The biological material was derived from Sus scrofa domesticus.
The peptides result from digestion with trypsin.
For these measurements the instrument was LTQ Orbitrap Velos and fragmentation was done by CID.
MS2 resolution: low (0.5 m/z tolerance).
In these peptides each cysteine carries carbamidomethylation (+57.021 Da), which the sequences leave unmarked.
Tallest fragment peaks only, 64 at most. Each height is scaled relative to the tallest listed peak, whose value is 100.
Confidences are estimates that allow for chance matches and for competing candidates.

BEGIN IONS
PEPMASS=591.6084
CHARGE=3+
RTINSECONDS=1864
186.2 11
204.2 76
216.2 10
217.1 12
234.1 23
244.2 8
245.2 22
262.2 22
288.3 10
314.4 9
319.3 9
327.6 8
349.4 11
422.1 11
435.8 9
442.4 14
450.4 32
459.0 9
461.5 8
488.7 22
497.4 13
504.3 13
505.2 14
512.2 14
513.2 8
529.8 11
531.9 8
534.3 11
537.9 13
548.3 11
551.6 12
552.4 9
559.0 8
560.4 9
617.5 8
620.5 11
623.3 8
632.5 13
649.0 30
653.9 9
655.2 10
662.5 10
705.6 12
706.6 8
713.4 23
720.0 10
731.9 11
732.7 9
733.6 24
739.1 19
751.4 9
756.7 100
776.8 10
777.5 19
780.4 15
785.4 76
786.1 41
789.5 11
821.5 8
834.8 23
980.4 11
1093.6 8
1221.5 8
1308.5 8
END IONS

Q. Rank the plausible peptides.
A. NFSKLCKDCGIMDGK, 99%

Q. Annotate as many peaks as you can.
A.
y_2 204.2
y_3 319.3
y_4 450.4
y_6 620.5
y_7 780.4
y_9(2+) 512.2
y_11(2+) 649.0
y_13(2+) 756.7
b_2 262.2
b_3 349.4
b_8(2+) 497.4
b_11(2+) 662.5
b_13(2+) 785.4
y_2-H2O 186.2
b_2-H2O 244.2
b_2-NH3 245.2
a_2 234.1